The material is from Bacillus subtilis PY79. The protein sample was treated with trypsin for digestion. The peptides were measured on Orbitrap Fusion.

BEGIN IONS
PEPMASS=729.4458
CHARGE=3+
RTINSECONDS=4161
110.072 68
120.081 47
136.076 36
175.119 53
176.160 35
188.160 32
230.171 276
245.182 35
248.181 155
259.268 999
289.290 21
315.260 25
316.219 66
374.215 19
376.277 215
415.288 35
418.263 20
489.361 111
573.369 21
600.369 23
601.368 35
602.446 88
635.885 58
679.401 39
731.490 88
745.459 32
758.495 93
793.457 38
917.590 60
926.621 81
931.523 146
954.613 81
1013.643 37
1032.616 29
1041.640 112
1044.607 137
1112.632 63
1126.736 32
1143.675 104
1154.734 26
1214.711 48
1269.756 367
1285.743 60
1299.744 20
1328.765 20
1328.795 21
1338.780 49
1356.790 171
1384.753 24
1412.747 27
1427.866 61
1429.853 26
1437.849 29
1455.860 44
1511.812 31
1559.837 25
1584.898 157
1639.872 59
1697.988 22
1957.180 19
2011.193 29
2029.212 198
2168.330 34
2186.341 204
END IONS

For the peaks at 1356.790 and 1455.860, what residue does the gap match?
gap=99.070; residue=valine (V); residue mass=99.068

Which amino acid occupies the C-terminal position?
Lysine (K).

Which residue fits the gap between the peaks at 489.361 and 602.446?
The peaks are 113.085 apart, matching leucine or isoleucine (L/I) with residue mass 113.084.

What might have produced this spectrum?
(tmt)-GNK(tmt)PVSLDSVELIK(tmt) (99%)

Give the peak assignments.
1269.756 (b8) | 230.171 (tag ion) | 376.277 (y1) | 2186.341 (p) | 1356.790 (b9) | 1584.898 (b11) | 1041.640 (b6) | 489.361 (y2) | 758.495 (b3) | 602.446 (y3) | 731.490 (y4) | 926.621 (a5) | 954.613 (b5) | 1427.866 (a10) | 917.590 (y6) | 1338.780 (b9-H2O) | 1214.711 (y9-H2O) | 1455.860 (b10) | 245.182 (y2++) | 1126.736 (a7) | 1437.849 (b10-H2O) | 1032.616 (y7) | 1154.734 (b7) | 1697.988 (b12) | 1328.795 (a9)

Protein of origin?
General stress protein Ctc (ctc, P14194), residues 36 to 49.

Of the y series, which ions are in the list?
y1, y2, y3, y4, y6 and y7.

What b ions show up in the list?
b3, b5, b6, b7, b8, b9, b10, b11 and b12.